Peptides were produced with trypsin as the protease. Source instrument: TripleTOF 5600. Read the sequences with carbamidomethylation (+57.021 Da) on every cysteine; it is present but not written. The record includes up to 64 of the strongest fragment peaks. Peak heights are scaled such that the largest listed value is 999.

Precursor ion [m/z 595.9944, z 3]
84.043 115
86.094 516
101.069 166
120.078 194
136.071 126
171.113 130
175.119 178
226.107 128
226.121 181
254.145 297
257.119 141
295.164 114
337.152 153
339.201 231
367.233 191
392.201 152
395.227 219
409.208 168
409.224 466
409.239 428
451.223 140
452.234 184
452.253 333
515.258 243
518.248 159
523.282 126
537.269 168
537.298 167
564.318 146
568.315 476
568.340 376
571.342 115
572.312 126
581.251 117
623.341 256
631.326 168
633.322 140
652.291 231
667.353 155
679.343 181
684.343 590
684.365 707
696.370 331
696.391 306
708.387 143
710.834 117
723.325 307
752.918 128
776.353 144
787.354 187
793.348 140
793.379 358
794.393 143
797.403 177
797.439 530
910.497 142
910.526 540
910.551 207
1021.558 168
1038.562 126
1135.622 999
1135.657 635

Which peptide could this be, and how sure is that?
(pyro)-QGILGAQPQLIFQPHR - very high

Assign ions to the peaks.
mz,ion
84.04,Q-NH3 immonium
86.09,L/I immonium
101.07,Q immonium
171.11,int. GI
175.12,y1
254.15,a3
339.20,int. PQL
367.23,a4
392.20,y3-NH3
395.23,b4
409.22,y3
452.25,b5
523.28,b6
537.30,y4
568.32,y9^2
684.37,y5
696.39,y12^2
752.92,y13^2
797.44,y6
910.53,y7
1021.56,y8-NH3
1135.62,y9